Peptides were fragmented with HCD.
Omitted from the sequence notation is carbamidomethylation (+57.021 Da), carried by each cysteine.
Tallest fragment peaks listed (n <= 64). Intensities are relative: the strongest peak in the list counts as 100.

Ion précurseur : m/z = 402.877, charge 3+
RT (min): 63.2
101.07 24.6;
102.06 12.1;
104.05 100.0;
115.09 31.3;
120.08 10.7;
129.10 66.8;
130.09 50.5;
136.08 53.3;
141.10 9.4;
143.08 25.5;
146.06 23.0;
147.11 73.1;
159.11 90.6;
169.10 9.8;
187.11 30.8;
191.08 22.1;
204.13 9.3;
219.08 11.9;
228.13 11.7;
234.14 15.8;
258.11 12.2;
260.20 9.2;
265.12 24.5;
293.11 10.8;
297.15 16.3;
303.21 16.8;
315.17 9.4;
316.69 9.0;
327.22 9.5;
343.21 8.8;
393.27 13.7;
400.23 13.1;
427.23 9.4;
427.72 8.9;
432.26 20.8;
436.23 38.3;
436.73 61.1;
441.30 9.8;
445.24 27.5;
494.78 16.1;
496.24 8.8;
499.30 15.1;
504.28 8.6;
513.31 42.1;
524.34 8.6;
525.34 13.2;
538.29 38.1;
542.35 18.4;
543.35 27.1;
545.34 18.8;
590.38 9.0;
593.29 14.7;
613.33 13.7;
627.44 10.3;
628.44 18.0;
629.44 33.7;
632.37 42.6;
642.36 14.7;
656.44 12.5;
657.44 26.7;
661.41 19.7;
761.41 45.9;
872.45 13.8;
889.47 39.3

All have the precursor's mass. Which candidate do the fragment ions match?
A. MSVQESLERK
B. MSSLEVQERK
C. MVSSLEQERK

The answer is A. For the b and y ions, the match counts are 12 for A, 6 for B and 6 for C.

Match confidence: firm
Ions assigned: 104.05 -> M immonium; 159.11 -> SV-28 internal; 147.11 -> y1; 129.10 -> y1-18; 436.73 -> y7-17^2; 130.09 -> y1-17; 761.41 -> y6; 632.37 -> y5; 889.47 -> y7; 436.23 -> y7-18^2; 538.29 -> y9^2; 187.11 -> SV internal; 445.24 -> y7^2; 101.07 -> Q immonium; 191.08 -> a2; 432.26 -> y3; 545.34 -> y4; 303.21 -> y2; 494.78 -> y8^2; 872.45 -> y7-17; 258.11 -> QE internal; 102.06 -> E immonium; 219.08 -> b2; 228.13 -> VQ internal; 169.10 -> SV-18 internal; 315.17 -> SVQ internal; 316.69 -> y5^2